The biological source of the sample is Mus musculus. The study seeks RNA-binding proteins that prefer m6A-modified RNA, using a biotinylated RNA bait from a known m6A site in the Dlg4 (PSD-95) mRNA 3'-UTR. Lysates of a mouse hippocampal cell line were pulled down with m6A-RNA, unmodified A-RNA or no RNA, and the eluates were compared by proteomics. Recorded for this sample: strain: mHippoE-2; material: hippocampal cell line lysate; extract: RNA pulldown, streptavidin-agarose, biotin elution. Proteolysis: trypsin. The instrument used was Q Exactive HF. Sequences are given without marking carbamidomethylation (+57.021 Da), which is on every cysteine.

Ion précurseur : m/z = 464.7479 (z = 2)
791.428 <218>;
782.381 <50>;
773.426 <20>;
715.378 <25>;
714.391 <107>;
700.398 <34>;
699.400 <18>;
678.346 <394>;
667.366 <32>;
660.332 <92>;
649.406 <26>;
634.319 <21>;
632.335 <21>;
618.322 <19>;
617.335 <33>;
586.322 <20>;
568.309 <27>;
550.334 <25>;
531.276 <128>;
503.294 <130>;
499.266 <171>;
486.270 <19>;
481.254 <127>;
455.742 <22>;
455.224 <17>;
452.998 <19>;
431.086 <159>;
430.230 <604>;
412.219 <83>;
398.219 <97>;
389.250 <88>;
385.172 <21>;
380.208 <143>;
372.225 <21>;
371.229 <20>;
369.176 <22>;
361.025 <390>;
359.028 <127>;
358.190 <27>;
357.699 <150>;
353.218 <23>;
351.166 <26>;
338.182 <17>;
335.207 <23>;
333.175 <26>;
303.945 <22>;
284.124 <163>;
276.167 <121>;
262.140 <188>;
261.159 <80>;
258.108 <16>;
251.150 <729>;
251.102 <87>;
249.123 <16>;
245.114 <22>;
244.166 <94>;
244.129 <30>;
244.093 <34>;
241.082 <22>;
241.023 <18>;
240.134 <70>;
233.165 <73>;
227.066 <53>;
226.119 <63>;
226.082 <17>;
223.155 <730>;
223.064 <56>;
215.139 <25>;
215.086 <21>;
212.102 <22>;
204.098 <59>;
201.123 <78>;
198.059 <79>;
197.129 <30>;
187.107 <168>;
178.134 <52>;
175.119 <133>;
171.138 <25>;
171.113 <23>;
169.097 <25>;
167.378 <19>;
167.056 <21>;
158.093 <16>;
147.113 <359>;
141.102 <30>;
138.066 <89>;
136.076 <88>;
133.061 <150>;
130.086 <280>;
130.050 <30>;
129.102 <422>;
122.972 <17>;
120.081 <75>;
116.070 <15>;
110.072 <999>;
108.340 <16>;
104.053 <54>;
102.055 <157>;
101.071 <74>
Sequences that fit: {"HLFTPADK": 0.99}
Error: -0.2 ppm; Source protein: Exosome complex exonuclease RRP44 (Dis3, Q9CSH3); Location: 371-378; Organism: Mus musculus; Precursor neutral mass: 927.481 Da
Ion assignments:
y1 147.113
y2 262.140
y3 333.175
y4 430.230
y5 531.276
y6 678.346
y7 791.428
b2 251.150
b3 398.219
b4 499.266
b7 782.381
y1-H2O 129.102
y1-NH3 130.086
y2-H2O 244.129
y2-NH3 245.114
y4-H2O 412.219
y6-H2O 660.332
y7-H2O 773.426
b3-H2O 380.208
b4-H2O 481.254
a2 223.155
precursor-H2O++ 455.742
PA-CO internal 141.102
PA internal 169.097
LF-CO internal 233.165
FT internal 249.123
LF internal 261.159
PAD internal 284.124
TPAD internal 385.172
immonium H 110.072
immonium F 120.081
Probable co-eluting peptide: EKLEEEENLTR (3+, m/z 463.90): y1 175.119, y2 276.167, b3 371.229, y3 389.250, y4 503.294, y5 632.335